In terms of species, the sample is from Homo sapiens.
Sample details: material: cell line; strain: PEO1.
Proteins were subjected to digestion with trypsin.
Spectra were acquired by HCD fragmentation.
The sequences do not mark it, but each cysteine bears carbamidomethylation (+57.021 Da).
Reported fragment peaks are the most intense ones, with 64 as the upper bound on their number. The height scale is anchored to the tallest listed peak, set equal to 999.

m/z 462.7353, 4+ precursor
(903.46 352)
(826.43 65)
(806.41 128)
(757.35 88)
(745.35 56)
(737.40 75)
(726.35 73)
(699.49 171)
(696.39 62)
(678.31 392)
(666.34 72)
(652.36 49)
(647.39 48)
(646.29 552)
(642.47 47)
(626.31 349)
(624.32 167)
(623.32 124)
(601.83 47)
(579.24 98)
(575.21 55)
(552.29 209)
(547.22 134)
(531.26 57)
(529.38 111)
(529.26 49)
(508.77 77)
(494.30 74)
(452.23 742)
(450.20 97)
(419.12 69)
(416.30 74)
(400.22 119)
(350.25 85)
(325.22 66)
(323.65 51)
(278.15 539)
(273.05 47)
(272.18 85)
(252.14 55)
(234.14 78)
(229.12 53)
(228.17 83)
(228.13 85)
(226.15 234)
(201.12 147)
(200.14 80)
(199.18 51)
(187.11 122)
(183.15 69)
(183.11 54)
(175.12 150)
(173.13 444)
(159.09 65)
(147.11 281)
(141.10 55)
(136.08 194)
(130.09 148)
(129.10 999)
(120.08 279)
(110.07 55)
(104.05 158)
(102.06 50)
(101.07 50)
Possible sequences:
#1 VKGDMDVSLPKVEGDMK, firm, 99%
Modified residues: none; Molecular formula: C78H134N20O27S2; Protein match: Neuroblast differentiation-associated protein AHNAK (AHNAK, Q09666); Measured neutral mass: 1846.912 Da; Order not shown by the fragments: V1-K2, G3-D4, G14-D15
Marked peaks: 102.06 [E immonium], 104.05 [M immonium], 129.10 [y1-H2O], 130.09 [y1-NH3], 147.11 [y1], 173.13 [SL-CO internal], 183.11 [SL-H2O internal], 187.11 [VS internal], 201.12 [SL internal], 226.15 [PK internal], 228.17 [b2], 229.12 [VE internal], 278.15 [y2], 323.65 [b6^2], 325.22 [PKV internal], 400.22 [b4], 419.12 [GDMD internal], 450.20 [y4], 452.23 [y8^2], 508.77 [y9^2], 531.26 [b5], 552.29 [y10^2], 579.24 [y5], 601.83 [y11^2], 626.31 [PKVEGD internal], 646.29 [b6], 678.31 [y6], 745.35 [b7], 806.41 [y7], 903.46 [y8]